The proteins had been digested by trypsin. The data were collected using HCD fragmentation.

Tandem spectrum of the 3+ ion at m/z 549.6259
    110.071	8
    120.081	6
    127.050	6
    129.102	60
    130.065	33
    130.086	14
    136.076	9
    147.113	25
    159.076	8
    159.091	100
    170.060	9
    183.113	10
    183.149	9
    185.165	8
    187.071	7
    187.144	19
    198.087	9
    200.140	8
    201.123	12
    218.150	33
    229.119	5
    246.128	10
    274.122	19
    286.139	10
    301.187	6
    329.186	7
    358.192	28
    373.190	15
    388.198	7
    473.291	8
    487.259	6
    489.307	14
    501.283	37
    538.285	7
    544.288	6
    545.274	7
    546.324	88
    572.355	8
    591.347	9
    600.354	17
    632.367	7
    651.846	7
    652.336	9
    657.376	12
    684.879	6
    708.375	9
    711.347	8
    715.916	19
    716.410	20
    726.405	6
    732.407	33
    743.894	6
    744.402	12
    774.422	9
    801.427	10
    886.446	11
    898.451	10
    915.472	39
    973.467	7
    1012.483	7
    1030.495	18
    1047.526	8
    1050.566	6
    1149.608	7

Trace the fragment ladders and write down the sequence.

The precursor appears at m/z 549.6259 with charge 3+; its neutral mass is 1645.856 Da.

From a start of water plus a proton (19.018), the y ions read from the C-terminal end:
y1 147.113: +128.095 = K
y2 218.150: +71.037 = A
y? 489.307: +271.157 = residues not identified by this step
y? 546.324: +57.017 = G
y? 732.407: +186.083 = W
y? 1047.526: +315.119 = maybe E + W; order not shown
Difference between MH+ and the last y ion: 599.34 = residues not identified by this step

From the N-terminus, the b series, with one proton (1.007) as its origin:
b? 388.198: +387.191 = residues not identified by this step
b? 501.283: +113.085 = L/I
b? 600.354: +99.071 = V
b? 657.376: +57.022 = G
b? 744.402: +87.026 = S
b? 801.427: +57.025 = G
b? 915.472: +114.045 = N

The steps fix <387.191>LVGSGNWG<271.157>AK, where a mass stands for residues that they leave open. I and L are not distinguished.

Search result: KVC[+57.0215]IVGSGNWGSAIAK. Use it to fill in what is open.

KVC[+57.0215] weighs 387.194, for the gap of 387.191.
SAI weighs 271.153, for the gap of 271.157.
Its calculated mass is 1645.861 Da, and the precursor gives 1645.856.

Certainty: very strong, 99%
Ions assigned: 159.091 = imm(W); 546.324 = y6; 129.102 = y1-H2O; 915.472 = b9; 501.283 = b4; 732.407 = y7; 218.150 = y2; 358.192 = y7-NH3(2+); 147.113 = y1; 716.410 = a7; 274.122 = int. C[+57.0215]I; 1030.495 = y11-NH3; 600.354 = b5; 373.190 = int. VC[+57.0215]I; 130.086 = y1-NH3; 489.307 = y5; 201.123 = y2-NH3; 744.402 = b7; 657.376 = b6; 886.446 = y9-NH3; 246.128 = int. C[+57.0215]I-CO; 898.451 = b9-NH3; 801.427 = b8; 1047.526 = y11; 473.291 = a4; 200.140 = y2-H2O; 572.355 = a5; 159.076 = int. SA; 388.198 = b3; 329.186 = b6(2+); 973.467 = y10-NH3; 726.405 = b7-H2O